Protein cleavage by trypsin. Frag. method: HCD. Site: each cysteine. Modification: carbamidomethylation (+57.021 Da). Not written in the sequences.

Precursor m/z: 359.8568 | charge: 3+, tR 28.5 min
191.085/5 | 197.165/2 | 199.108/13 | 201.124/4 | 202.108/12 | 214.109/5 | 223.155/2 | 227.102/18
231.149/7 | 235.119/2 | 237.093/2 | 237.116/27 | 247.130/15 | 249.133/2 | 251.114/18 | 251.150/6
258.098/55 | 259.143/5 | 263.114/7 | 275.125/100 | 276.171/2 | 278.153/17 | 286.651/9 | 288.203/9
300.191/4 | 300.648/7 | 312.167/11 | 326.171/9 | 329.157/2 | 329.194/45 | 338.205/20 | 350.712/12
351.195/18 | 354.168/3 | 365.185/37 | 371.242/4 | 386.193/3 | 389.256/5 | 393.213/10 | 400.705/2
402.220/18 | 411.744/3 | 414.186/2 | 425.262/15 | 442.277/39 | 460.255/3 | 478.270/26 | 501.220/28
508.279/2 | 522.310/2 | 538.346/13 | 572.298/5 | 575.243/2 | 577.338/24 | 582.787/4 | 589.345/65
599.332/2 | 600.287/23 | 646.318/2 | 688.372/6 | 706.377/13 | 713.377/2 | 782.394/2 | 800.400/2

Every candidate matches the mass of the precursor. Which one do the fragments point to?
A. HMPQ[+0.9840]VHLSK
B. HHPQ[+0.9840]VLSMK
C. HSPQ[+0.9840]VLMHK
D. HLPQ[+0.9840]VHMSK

Chosen: B (HHPQ[+0.9840]VLSMK). Matched b and y ions by option: 0 for A, 14 for B, 0 for C and 3 for D.

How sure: confident
Interpreted peaks: 278.153 (y_2) | 365.185 (y_3) | 478.270 (y_4) | 577.338 (y_5) | 706.377 (y_6) | 402.220 (y_7(2+)) | 275.125 (b_2) | 501.220 (b_4) | 251.114 (b_4(2+)) | 600.287 (b_5) | 300.648 (b_5(2+)) | 713.377 (b_6) | 800.400 (b_7) | 400.705 (b_7(2+)) | 460.255 (y_4-18) | 688.372 (y_6-18) | 393.213 (y_7-18(2+)) | 354.168 (b_3-18) | 782.394 (b_7-18) | 247.130 (a_2) | 572.298 (a_5) | 199.108 (internal PQ[+0.9840]-28) | 201.124 (internal LS) | 227.102 (internal PQ[+0.9840]) | 235.119 (internal HP) | 300.191 (internal VLS) | 326.171 (internal PQ[+0.9840]V)